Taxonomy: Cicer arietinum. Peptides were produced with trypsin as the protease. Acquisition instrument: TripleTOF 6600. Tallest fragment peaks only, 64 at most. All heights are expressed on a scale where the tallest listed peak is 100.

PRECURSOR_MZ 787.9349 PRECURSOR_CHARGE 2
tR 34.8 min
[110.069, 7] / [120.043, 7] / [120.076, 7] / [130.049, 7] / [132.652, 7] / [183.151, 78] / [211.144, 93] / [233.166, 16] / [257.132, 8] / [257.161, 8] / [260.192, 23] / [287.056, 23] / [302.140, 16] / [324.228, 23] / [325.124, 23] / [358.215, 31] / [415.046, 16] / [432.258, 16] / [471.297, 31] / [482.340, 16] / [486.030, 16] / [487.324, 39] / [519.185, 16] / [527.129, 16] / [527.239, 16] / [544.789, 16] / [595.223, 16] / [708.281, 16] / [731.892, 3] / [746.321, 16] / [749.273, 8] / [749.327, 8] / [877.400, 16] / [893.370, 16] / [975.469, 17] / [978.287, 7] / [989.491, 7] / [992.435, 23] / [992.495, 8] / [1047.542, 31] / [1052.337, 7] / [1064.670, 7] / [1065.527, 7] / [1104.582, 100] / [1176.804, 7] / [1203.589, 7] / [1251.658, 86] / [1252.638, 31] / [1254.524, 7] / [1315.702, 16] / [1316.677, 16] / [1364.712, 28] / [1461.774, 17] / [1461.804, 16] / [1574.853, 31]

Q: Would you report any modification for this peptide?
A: Yes, specifically carbamidomethylation on C6.

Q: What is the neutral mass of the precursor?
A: 1573.855 Da, from (m/z − 1.00728) × 2.

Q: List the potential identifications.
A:
1. LPLFGC[Carbamidomethyl]TEAVQVLK | 99%

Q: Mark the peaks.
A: y10 (1104.582); b2 (211.144); y11 (1251.658); a2 (183.151); y4 (487.324); PLF internal (358.215); b4 (471.297); y9 (1047.542); p (1574.853); y12 (1364.712); y2 (260.192); b3 (324.228); y13 (1461.774); b9 (989.491)

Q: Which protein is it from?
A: Ribulose bisphosphate carboxylase small subunit, chloroplastic (LOC105851539, A0A1S3DX02), residues 130 to 143; the same sequence is also encoded elsewhere (other genes: 1).

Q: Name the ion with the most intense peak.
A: At m/z 1104.582 the ion is y10, which denotes the last 10 residues (GCTEAVQVLK), charge 1+.

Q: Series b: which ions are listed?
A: b2, b3, b4 and b9.